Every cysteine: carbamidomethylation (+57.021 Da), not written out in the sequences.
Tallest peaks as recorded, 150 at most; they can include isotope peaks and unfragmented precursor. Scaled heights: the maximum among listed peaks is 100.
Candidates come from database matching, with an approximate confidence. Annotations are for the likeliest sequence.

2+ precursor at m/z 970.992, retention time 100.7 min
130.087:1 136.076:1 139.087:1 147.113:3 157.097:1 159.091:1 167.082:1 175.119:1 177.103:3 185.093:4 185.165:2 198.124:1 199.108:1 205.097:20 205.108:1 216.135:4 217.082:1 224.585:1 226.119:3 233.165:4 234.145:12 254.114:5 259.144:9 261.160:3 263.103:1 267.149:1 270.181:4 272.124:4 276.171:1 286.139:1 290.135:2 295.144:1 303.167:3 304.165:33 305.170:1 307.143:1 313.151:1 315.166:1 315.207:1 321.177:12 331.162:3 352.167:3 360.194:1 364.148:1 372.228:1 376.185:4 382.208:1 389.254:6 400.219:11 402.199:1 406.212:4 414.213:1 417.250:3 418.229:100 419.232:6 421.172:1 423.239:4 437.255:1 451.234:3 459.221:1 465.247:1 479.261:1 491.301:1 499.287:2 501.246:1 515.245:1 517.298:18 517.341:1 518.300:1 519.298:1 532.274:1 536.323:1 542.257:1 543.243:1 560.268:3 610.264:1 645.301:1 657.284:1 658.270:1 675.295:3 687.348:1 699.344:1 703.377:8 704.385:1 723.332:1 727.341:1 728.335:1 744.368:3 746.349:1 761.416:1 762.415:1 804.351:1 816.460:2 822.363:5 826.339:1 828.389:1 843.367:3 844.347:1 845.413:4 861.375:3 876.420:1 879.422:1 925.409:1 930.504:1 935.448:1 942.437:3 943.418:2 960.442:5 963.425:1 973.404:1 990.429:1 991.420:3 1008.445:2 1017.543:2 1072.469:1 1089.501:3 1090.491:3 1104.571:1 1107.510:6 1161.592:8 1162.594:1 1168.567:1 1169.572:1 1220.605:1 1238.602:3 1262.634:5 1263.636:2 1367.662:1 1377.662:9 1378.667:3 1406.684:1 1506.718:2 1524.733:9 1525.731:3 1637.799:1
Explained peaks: 147.11 [y1 +K], 234.15 [y2 +S], 321.18 [y3 +S], 418.23 [y4 +P], 517.30 [y5 +V], 703.38 [y6 +W], 816.46 [y7 +L], 930.50 [y8 +N], 1017.54 [y9 +S], 1104.57 [y10 +S], 1161.59 [y11 +G], 1262.63 [y12 +T], 1377.66 [y13 +D], 1524.73 [y14 +F], 205.10 [b2 +FG], 304.17 [b3 +V], 417.25 [b4 +I], 1238.60 [b12], 130.09 [y1-NH3], 216.14 [y2-H2O], 303.17 [y3-H2O], 400.22 [y4-H2O], 499.29 [y5-H2O], 1107.51 [b11-H2O], 1220.61 [b12-H2O], 1406.68 [b13-H2O], 1506.72 [b14-NH3], 177.10 [a2], 276.17 [a3], 389.25 [a4], 157.10 [int. GV], 167.08 [int. PS-H2O], 185.09 [int. PS], 217.08 [int. DT], 233.17 [int. IF-CO], 254.11 [int. PSS-H2O], 261.16 [int. IF], 263.10 [int. FD], 270.18 [int. GVI], 272.12 [int. PSS], 315.17 [int. SNL], 364.15 [int. FDT], 376.19 [int. IFD], 402.20 [int. SSNL], 414.21 [int. NLW], 421.17 [int. FDTG], 501.25 [int. SNLW], 159.09 [immonium W], 305.17 [b3 iso1], 419.23 [y4 iso1], 518.30 [y5 iso1], 704.39 [y6 iso1], 1162.59 [y11 iso1], 1263.64 [y12 iso1], 1378.67 [y13 iso1], 1525.73 [y14 iso1]
Candidate: FGVIFDTGSSNLWVPSSK (near certain)
Intensity explained: 72%
Bond coverage: 16 of 17
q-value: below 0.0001
Taxon: Cajanus cajan
Stretches of unproven order: F1-G2

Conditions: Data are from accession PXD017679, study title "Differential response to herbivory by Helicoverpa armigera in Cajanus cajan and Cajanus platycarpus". Organism of origin: Cajanus cajan. Sample conditions: material: leaf. The proteins underwent trypsin digestion. Spectra from Q Exactive HF.